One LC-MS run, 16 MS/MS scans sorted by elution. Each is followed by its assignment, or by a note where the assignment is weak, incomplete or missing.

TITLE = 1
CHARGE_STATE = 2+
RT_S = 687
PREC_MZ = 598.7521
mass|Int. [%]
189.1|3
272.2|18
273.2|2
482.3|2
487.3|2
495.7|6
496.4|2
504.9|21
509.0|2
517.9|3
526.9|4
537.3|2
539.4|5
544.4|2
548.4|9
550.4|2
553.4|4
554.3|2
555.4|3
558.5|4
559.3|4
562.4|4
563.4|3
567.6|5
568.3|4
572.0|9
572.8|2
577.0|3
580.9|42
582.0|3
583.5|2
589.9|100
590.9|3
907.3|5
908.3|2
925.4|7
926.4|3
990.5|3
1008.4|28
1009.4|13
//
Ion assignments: none made
Sequence: no peptide assigned
Precursor neutral mass: 1195.490 Da

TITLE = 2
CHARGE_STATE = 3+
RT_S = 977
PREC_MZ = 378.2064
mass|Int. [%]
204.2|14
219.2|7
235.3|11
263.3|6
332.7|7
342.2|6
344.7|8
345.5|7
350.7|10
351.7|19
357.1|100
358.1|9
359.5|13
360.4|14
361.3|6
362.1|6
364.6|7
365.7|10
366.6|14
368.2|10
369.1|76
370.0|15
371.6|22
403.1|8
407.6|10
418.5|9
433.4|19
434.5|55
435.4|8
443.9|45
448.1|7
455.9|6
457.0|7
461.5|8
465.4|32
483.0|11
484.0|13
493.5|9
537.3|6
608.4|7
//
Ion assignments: none made
Sequence: unidentified
Precursor neutral mass: 1131.597 Da

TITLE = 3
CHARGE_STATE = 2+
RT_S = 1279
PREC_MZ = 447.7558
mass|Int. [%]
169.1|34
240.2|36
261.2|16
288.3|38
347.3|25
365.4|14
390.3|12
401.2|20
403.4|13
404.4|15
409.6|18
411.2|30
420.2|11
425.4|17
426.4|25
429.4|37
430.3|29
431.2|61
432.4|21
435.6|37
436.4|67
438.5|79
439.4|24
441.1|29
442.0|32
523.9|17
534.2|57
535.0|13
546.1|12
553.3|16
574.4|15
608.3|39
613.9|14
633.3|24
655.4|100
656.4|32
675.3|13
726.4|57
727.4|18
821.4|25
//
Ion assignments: none made
Sequence: no reliable match
Precursor neutral mass: 893.497 Da

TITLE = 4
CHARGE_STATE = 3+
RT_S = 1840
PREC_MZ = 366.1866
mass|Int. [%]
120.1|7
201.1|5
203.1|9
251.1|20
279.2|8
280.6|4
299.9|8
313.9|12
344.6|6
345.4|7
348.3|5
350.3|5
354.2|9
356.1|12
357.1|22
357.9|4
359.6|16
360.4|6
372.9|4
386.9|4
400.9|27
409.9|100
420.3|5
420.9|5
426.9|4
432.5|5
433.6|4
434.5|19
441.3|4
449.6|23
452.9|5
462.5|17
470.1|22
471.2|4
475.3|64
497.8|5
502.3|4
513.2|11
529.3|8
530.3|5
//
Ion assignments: none made
Sequence: unknown
Precursor neutral mass: 1095.538 Da

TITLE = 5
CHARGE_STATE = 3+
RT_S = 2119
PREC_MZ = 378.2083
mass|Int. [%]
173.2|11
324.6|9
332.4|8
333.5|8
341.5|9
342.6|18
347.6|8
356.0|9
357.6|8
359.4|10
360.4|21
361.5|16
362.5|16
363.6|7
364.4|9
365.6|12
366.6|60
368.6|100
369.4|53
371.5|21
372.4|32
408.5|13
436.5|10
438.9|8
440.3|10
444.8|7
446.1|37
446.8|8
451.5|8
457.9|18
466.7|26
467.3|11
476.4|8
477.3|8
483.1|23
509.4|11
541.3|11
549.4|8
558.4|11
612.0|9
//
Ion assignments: none made
Sequence: no reliable match
Precursor neutral mass: 1131.603 Da

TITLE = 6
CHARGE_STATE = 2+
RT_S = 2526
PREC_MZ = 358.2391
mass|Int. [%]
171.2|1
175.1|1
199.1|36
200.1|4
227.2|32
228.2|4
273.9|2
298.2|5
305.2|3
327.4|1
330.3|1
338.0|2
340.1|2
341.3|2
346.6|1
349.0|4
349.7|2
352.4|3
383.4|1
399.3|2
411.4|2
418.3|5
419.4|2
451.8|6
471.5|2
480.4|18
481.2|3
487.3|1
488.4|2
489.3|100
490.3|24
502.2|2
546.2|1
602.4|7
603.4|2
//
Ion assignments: 305.2 = y3+, 418.3 = y4+, 489.3 = y5+, 602.4 = y6+, 227.2 = b2+, 298.2 = b3+, 199.1 = a2+, 419.4 = y4+ 13C, 490.3 = y5+ 13C, 603.4 = y6+ 13C
Sequence: LLAIGTK
Confidence in the match: 70%
Precursor neutral mass: 714.464 Da

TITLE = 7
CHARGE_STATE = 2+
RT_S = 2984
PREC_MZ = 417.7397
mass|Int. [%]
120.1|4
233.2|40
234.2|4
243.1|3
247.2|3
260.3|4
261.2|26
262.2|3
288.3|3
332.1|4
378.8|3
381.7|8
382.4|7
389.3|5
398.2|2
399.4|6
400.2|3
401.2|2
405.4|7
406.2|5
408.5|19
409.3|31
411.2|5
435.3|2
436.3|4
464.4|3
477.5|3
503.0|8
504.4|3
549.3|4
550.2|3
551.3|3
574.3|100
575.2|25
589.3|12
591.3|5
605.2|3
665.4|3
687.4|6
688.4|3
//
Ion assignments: 260.3 = y2+, 389.3 = y3+, 574.3 = y5+, 687.4 = y6+, 261.2 = b2+, 332.1 = b3+, 233.2 = a2+, 408.5 = precursor-H2O++
Sequence: FLANELK
Confidence in the match: 95%
Theoretical neutral mass: 833.4647 Da
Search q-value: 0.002
Precursor neutral mass: 833.465 Da

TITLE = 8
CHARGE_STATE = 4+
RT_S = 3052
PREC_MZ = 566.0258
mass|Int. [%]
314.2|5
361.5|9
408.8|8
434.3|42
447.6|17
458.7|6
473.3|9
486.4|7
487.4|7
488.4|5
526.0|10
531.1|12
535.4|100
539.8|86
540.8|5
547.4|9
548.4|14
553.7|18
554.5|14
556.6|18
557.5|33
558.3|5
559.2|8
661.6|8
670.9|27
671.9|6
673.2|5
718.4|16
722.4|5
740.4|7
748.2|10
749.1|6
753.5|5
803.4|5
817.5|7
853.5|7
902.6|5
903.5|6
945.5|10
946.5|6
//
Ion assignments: none made
Sequence: none found
Precursor neutral mass: 2260.074 Da

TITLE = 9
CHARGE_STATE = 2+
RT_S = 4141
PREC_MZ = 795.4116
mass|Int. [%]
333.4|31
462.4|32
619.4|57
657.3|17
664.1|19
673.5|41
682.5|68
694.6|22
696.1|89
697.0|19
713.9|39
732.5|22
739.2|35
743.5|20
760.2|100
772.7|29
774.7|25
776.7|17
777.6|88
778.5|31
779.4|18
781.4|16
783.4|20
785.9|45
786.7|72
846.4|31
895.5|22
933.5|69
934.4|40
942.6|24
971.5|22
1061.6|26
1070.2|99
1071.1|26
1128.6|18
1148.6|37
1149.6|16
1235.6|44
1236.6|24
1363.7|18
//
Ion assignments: 933.5 = y8+, 1061.6 = y9+, 694.6 = y12++, 657.3 = b6+, 1235.6 = b11+, 786.7 = precursor-H2O++, 934.4 = y8+ 13C, 1236.6 = b11+ 13C
Sequence: DSAVRQKTHDPAHK
Confidence in the match: 45%
Precursor neutral mass: 1588.809 Da

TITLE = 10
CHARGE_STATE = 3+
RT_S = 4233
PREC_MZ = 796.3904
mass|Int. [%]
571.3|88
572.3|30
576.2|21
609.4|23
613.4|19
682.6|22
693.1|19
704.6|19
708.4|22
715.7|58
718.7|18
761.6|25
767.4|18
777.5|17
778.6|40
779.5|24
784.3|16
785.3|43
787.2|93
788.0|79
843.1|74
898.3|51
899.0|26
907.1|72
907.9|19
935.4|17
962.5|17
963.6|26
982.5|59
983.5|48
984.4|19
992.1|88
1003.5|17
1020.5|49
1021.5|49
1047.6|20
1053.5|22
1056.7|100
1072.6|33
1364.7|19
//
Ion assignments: none made
Sequence: no confident match
Precursor neutral mass: 2386.149 Da

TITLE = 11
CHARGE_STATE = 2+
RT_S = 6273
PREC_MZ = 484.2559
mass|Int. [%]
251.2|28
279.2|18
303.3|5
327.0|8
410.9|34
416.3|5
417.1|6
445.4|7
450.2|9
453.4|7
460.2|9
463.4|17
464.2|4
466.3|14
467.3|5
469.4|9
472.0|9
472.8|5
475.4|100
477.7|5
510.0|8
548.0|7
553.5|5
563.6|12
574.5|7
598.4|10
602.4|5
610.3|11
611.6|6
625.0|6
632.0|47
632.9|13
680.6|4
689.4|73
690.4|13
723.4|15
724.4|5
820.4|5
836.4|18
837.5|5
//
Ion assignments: none made
Sequence: unassigned
Precursor neutral mass: 966.497 Da

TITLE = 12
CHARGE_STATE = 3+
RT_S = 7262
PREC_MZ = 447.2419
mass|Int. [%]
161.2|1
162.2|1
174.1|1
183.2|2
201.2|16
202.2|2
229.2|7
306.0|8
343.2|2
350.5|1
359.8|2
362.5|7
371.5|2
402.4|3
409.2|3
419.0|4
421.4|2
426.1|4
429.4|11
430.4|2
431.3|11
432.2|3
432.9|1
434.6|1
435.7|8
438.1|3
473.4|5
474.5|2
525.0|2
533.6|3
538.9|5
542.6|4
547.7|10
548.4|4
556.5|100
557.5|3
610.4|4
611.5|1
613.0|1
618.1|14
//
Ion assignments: none made
Sequence: not identified
Precursor neutral mass: 1338.704 Da

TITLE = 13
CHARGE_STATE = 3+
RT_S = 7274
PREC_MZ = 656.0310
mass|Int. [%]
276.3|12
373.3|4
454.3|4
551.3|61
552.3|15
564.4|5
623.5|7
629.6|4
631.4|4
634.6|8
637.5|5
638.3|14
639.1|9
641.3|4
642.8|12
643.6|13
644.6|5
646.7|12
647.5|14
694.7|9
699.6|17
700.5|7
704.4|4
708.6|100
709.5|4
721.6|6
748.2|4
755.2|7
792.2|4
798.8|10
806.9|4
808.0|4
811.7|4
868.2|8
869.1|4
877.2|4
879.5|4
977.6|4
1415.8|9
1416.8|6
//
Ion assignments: none made
Sequence: unassigned
Precursor neutral mass: 1965.071 Da

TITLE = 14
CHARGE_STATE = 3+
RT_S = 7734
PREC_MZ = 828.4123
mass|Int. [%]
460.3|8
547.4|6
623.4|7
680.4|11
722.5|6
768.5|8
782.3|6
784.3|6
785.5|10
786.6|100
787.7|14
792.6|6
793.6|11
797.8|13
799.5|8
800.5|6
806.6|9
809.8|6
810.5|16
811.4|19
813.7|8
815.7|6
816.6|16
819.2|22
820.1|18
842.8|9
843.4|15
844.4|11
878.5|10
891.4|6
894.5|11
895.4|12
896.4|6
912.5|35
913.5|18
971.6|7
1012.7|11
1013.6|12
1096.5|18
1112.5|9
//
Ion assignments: 460.3 = y4+, 623.4 = y5+, 680.4 = y6+, 843.4 = y7+, 1013.6 = y9+, 786.6 = y14++, 878.5 = y16++, 971.6 = y18++, 799.5 = b8+, 912.5 = b9+, 1012.7 = b19++, 782.3 = b8-NH3+, 894.5 = b9-H2O+, 895.4 = b9-NH3+, 896.4 = b9-NH3+ 13C, 913.5 = b9+ 13C
Sequence: ENNLASVAIPC(+57.02)ISTGIYGYPSEK
Confidence in the match: 90%
Theoretical neutral mass: 2482.2050 Da
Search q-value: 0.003
Precursor neutral mass: 2482.215 Da

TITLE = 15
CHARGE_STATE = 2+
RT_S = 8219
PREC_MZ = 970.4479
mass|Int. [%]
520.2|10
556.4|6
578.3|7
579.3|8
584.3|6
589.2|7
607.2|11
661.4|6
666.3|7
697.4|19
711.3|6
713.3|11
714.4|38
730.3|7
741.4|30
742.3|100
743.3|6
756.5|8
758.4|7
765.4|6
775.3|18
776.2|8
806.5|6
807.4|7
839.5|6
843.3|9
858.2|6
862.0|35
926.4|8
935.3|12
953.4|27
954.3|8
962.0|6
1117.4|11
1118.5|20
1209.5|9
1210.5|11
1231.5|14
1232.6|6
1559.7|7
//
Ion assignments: none made
Sequence: not identified
Precursor neutral mass: 1938.881 Da

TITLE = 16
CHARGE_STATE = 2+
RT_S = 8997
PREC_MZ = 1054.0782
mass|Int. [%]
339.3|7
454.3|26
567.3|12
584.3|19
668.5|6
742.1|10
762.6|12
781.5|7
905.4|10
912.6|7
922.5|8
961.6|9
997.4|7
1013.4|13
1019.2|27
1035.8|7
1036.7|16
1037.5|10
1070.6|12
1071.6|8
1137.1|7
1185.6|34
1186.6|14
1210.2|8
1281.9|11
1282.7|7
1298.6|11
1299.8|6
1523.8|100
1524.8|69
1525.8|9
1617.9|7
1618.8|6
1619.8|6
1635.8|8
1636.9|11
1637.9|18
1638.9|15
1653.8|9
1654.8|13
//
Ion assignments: none made
Sequence: not identified
Precursor neutral mass: 2106.142 Da

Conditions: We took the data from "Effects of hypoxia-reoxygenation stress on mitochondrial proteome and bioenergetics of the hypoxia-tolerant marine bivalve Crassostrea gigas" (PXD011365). Sampled organism(s): Magallana gigas. Conditions of this sample: material: gill mitochondria; extract: phosphoprotein-enriched mitochondrial proteins. The digestion used trypsin. Fragmentation technique: CID. Expect fragment mass errors of up to 0.5 m/z.